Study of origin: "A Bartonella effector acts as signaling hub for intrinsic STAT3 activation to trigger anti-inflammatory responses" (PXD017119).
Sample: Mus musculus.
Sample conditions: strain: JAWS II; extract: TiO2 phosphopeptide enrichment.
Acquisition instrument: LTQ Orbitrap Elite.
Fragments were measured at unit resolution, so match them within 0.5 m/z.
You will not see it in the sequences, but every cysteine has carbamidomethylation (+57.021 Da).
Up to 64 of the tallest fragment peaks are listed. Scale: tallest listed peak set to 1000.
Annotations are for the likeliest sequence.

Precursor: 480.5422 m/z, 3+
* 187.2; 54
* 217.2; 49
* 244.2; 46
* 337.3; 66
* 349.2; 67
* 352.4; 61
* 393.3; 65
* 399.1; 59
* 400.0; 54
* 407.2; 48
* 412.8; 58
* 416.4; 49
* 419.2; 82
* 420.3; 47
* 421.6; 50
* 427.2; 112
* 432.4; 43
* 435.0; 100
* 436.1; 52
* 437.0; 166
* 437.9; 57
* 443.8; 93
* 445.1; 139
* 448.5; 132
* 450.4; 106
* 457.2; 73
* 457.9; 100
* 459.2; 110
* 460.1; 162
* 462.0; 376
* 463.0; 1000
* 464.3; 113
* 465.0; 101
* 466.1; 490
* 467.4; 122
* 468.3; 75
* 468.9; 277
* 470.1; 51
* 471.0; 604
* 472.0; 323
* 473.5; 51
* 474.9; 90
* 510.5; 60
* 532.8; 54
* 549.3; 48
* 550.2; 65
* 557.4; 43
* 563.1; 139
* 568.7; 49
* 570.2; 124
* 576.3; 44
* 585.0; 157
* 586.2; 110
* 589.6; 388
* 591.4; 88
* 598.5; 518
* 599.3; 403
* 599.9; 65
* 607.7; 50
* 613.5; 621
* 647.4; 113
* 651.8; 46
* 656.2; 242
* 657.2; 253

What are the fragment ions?
y3 at 399.1, y7-H3PO4 2+ at 457.9, b7 2+ at 465.0, y6 2+ at 471.0, precursor-H2O 3+ at 474.9, y8 2+ at 563.1, y9 2+ at 598.5, y10 2+ at 656.2

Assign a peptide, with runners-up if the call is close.
KDAIAY[+79.9663]WLGS[+79.9663]R (95%)

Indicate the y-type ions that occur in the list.
y3, y6, y8, y9 and y10.